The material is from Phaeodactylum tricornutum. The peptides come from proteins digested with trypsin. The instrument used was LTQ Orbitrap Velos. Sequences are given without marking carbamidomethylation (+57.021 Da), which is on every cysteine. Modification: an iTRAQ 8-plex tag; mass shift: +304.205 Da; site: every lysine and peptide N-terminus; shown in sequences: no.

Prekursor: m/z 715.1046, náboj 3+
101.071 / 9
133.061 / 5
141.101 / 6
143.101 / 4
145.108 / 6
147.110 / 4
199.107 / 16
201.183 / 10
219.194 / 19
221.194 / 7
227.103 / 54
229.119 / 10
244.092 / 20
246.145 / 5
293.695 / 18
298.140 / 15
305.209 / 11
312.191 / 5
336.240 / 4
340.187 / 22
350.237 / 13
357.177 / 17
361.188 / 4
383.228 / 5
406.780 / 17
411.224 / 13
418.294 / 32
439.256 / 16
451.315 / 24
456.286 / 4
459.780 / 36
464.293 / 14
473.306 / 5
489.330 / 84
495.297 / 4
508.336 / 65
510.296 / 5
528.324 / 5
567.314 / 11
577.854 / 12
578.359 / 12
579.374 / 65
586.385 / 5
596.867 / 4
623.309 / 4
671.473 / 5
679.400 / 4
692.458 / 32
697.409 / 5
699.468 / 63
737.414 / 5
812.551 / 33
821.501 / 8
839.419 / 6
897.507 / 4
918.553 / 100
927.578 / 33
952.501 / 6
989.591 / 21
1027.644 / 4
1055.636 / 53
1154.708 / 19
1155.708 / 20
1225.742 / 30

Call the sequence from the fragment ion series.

The neutral mass is 2142.292 Da for the 3+ precursor at m/z 715.1046.

y series, C-terminal residue first, counted from water plus a proton (19.018):
y1 451.315: +432.297 = K(+304.21)
y2 508.336: +57.021 = G
y3 579.374: +71.038 = A
y4 692.458: +113.084 = L/I
y5 821.501: +129.043 = E
y6 918.553: +97.052 = P
y7 989.591: +71.038 = A
Subtract the last y ion from the whole peptide (MH+): 1153.71 = residues left unassigned

Beginning at a proton (1.007), read the b ions from the N-terminus:
b1 418.294: +417.287 = L/I with the terminal +304.21
b2 489.330: +71.036 = A
b3 586.385: +97.055 = P
b4 699.468: +113.083 = L/I
b5 812.551: +113.083 = L/I
b6 927.578: +115.027 = D
b7 1055.636: +128.058 = Q
b8 1154.708: +99.072 = V
b9 1225.742: +71.034 = A

The peptide in the match is LAPILDQVAPEIAGK, at 2142.287 Da by calculation. Telling L from I takes more than these masses.

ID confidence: 0.99
Explained peaks: imm. Q 101.071; PE-CO internal 199.107; PE internal 227.103; LD internal 229.119; DQ internal 244.092; APE internal 298.140; whole tag 305.209; PEI internal 340.187; LDQ internal 357.177; APEI internal 411.224; b(1) 418.294; PILD internal 439.256; y(1) 451.315; y(6)++ 459.780; b(2) 489.330; y(7)++ 495.297; y(2) 508.336; PILDQ internal 567.314; y(3) 579.374; b(3) 586.385; a(4) 671.473; y(4) 692.458; b(4) 699.468; b(5) 812.551; y(5) 821.501; y(6) 918.553; b(6) 927.578; y(7) 989.591; a(7) 1027.644; b(7) 1055.636; b(8) 1154.708; b(8) isotope 1155.708; b(9) 1225.742